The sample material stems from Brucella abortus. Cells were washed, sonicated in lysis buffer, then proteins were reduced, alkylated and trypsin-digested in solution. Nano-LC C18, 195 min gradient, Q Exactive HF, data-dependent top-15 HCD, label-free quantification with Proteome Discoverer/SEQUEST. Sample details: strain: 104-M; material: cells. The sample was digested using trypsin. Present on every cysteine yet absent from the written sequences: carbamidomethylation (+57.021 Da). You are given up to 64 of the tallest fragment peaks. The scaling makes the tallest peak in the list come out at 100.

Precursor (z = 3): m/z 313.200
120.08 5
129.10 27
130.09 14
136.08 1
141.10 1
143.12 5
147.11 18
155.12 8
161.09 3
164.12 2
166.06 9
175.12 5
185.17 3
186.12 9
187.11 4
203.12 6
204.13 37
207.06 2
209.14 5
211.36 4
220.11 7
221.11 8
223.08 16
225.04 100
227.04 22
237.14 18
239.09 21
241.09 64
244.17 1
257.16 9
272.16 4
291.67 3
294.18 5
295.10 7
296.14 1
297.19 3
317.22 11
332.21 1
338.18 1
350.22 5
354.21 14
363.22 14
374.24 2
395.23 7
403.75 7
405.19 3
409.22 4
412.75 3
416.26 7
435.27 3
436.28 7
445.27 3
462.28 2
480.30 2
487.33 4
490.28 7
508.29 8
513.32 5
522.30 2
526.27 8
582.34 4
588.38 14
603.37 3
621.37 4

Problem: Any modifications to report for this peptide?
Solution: No.

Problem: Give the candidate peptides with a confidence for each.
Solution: LVHTGLIGK
Certainty: 99%
Alternative assignments: n/a

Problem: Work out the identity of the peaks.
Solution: 147.11 is y1 | 204.13 is y2 | 317.22 is y3 | 487.33 is y5 | 244.17 is y5^2+ | 588.38 is y6 | 363.22 is y7^2+ | 412.75 is y8^2+ | 350.22 is b3 | 508.29 is b5 | 621.37 is b6 | 129.10 is y1-18 | 130.09 is y1-17 | 186.12 is y2-18 | 187.11 is y2-17 | 354.21 is y7-18^2+ | 403.75 is y8-18^2+ | 332.21 is b3-18 | 490.28 is b5-18 | 603.37 is b6-18 | 185.17 is a2 | 480.30 is a5 | 272.16 is internal TGL | 296.14 is internal HTG | 338.18 is internal VHT | 409.22 is internal HTGL